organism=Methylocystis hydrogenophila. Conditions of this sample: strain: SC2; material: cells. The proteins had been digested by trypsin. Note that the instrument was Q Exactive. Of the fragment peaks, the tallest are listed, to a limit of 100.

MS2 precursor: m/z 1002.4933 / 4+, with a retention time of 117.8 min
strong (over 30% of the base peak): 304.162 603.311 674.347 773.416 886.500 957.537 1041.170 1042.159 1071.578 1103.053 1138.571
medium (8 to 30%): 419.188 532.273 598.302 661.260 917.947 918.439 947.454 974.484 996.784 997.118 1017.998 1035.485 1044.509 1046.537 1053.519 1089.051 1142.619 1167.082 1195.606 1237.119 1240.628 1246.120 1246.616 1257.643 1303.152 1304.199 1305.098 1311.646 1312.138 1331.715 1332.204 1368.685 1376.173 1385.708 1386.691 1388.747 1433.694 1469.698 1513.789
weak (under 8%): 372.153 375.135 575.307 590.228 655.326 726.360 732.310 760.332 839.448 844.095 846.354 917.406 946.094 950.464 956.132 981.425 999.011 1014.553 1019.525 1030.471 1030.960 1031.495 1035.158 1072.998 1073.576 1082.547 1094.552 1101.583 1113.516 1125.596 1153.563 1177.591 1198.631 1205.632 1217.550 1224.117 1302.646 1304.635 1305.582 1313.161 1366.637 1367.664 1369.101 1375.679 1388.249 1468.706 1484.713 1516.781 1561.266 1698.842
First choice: LAEFHGALNEASTQVEHISAVAGGTMQDANAIVAALDER
Confidence: 99%
Calculated monoisotopic mass: 4005.9491 Da
Backbone bonds with an ion: 28 of 38
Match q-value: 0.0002
Neutral mass: 4005.944 Da
Ion assignments: y2 = 304.162, y3 = 419.188, y4 = 532.273, y5 = 603.311, y6 = 674.347, y7 = 773.416, y8 = 886.500, y9 = 957.537, y10 = 1071.578, y11 = 1142.619, y12 = 1257.643, y13 = 1385.708, y32+++ = 1094.552, b5 = 598.302, b6 = 655.326, b7 = 726.360, b8 = 839.448, b10 = 1082.547, b11 = 1153.563, b14 = 1469.698, b17++ = 917.947, b18++ = 974.484, b19++ = 1017.998, b20++ = 1053.519, b21++ = 1103.053, b22++ = 1138.571, b23++ = 1167.082, b24++ = 1195.606, b25++ = 1246.120, b26++ = 1311.646, b27++ = 1375.679, b29++ = 1468.706, b31++ = 1561.266, b31+++ = 1041.170, y11-NH3 = 1125.596, y12-NH3 = 1240.628, y13-NH3 = 1368.685, b20-H2O++ = 1044.509, b25-H2O++ = 1237.119, b26-H2O++ = 1302.646, int. DANA = 372.153, int. MQD = 375.135, b25++ 13C = 1246.616, b26-H2O++ 13C = 1303.152, b26++ 13C = 1312.138, b27++ 13C = 1376.173